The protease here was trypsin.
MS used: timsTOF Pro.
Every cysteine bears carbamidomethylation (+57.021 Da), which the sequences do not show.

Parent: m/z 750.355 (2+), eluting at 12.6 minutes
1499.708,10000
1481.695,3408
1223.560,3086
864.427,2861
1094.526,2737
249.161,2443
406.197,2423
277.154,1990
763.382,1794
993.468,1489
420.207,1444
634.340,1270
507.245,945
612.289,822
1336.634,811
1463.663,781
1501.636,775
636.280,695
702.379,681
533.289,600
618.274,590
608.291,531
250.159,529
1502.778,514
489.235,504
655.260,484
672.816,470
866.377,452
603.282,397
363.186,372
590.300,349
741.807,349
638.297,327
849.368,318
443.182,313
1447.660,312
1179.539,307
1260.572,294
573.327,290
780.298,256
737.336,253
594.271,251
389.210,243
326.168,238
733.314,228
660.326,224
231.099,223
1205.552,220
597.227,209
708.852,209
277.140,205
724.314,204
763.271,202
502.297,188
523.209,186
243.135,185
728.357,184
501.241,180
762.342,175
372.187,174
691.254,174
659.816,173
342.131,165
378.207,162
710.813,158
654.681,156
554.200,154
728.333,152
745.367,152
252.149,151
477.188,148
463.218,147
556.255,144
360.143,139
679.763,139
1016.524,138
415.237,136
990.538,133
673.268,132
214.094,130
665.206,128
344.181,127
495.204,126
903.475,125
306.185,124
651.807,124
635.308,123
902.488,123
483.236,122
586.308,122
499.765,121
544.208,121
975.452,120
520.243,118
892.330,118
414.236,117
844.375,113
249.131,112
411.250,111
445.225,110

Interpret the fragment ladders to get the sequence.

Precursor record: m/z 750.355 | charge 2+ | neutral mass 1498.695 Da.

y series, read from the C-terminus, beginning at water plus a proton (19.018):
y? 363.186: +344.168 = unidentified residues
y? 420.207: +57.021 = G
y? 533.289: +113.082 = L/I
y? 634.340: +101.051 = T
y? 763.382: +129.042 = E
y? 864.427: +101.045 = T
y? 993.468: +129.041 = E
y? 1094.526: +101.058 = T
y? 1223.560: +129.034 = E
y? 1336.634: +113.074 = L/I
Last y ion to whole peptide (MH+): 163.07 = Y

The b series is read from the N-terminus and starts from a proton (1.007):
b2 277.154: +276.147 = a mass that would fit L/I + Y
b3 406.197: +129.043 = E
b4 507.245: +101.048 = T
b5 636.280: +129.035 = E
b6 737.336: +101.056 = T
b7 866.377: +129.041 = E

Putting the steps together: YLETETETLG[gap 344.168]. This is not a full sequence. Any L could be I.

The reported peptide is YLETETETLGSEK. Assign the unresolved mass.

SEK weighs 344.170, for the gap of 344.168.
Calculated mass 1498.704 Da; observed 1498.695 Da.

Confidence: 0.99
Fragment assignments: 363.19 (y_3), 420.21 (y_4), 533.29 (y_5), 634.34 (y_6), 763.38 (y_7), 864.43 (y_8), 993.47 (y_9), 1094.53 (y_10), 1223.56 (y_11), 612.29 (y_11^2), 1336.63 (y_12), 277.15 (b_2), 406.20 (b_3), 507.25 (b_4), 636.28 (b_5), 737.34 (b_6), 866.38 (b_7), 745.37 (y_7-H2O), 975.45 (y_9-H2O), 1205.55 (y_11-H2O), 603.28 (y_11-H2O^2), 659.82 (y_12-H2O^2), 660.33 (y_12-NH3^2), 489.24 (b_4-H2O), 618.27 (b_5-H2O), 249.16 (a_2), 378.21 (a_3), 608.29 (a_5), 1499.71 (parent), 231.10 (internal ET), 243.14 (internal LE), 326.17 (internal LET-H2O), 344.18 (internal LET)